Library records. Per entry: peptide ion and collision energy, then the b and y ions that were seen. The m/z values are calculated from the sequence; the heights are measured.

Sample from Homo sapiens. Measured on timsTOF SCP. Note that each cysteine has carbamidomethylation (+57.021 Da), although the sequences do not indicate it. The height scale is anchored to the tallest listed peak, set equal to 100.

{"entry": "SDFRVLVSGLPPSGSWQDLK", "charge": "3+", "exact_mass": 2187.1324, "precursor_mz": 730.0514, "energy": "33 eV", "mass": [481.259,557.780,792.425,961.510,1017.500,1074.594,1114.553], "abundance": [100,61,43,40,5,39,34], "annotation": ["b9(2+)","y10(2+)","y15(2+)","b9","y9","b10","y10"]}

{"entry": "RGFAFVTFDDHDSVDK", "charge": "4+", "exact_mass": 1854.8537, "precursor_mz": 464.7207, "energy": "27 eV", "mass": [361.198,432.235,448.240,539.228,563.267,579.304,678.372,700.326,815.353], "abundance": [52,66,93,100,60,38,36,72,49], "annotation": ["b3","b4","y4","y9(2+)","y5","b5","b6","y6","y7"]}

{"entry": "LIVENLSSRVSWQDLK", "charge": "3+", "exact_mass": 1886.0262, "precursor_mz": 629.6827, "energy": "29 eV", "mass": [260.197,345.184,375.224,455.286,503.282,569.329,659.859,776.394,781.402,830.936,887.478,1205.627], "abundance": [47,6,74,51,13,61,31,61,100,88,21,25], "annotation": ["y2","y5(2+)","y3","b4","y4","b5","y11(2+)","y6","y13(2+)","y14(2+)","y15(2+)","y10"]}

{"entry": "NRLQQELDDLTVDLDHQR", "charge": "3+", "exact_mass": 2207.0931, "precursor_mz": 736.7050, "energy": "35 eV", "mass": [271.151,278.135,303.178,320.680,334.677,384.235,392.191,440.236,441.725,492.249,499.257,512.294,548.791,555.263,556.770,606.304,613.312,640.353,663.818,663.836,668.347,769.395,783.374,827.426,882.443,882.479,953.469,983.490,997.506,1017.498,1112.533,1225.617,1326.665], "abundance": [49,59,36,65,82,33,63,49,51,68,16,32,53,100,99,67,39,56,37,82,45,53,87,18,54,44,43,32,31,70,34,37,14], "annotation": ["b2","y4(2+)","y2","b5(2+)","y5(2+)","b3","y6(2+)","y3","y7(2+)","y8(2+)","b8(2+)","b4","y9(2+)","y4","b9(2+)","y10(2+)","b10(2+)","b5","y11(2+)","b11(2+)","y5","b6","y6","b14(2+)","y7","b7","b16(2+)","y8","b8","b17(2+)","b9","b10","b11"]}